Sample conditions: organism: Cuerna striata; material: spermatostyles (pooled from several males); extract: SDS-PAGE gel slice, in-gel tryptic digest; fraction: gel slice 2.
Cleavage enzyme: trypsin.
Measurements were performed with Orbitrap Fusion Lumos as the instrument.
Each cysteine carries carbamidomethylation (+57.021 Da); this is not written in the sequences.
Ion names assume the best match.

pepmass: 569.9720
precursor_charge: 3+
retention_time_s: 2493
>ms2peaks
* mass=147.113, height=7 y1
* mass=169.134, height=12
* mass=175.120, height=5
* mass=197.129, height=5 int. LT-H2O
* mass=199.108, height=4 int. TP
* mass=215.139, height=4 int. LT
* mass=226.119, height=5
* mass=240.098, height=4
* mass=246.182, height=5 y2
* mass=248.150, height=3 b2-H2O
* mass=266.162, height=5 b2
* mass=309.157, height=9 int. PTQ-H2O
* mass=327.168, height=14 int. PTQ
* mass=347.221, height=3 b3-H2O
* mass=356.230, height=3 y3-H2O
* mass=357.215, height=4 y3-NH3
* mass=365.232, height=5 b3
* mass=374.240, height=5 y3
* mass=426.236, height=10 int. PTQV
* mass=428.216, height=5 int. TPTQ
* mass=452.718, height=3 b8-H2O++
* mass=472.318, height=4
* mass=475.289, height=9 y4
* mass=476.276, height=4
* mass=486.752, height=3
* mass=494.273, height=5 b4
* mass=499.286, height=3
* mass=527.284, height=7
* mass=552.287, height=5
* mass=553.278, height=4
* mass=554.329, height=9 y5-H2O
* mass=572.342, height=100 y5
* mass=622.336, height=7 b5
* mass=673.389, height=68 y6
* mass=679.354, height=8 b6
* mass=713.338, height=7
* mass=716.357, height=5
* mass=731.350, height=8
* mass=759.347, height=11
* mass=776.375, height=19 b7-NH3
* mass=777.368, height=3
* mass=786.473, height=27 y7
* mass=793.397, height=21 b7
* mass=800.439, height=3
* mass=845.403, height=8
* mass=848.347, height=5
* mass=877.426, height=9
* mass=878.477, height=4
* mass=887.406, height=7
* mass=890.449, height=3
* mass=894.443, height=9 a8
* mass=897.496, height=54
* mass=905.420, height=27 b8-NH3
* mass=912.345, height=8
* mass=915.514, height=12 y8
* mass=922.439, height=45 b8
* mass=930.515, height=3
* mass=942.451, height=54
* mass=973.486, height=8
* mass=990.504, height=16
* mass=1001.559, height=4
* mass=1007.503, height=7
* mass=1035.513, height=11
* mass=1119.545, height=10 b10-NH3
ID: HKVEQGNELTPTQVK
Assignment confidence: high, 99%
Modified residues: none
Calculated monoisotopic mass: 1706.8951 Da
Neutral mass: 1706.894 Da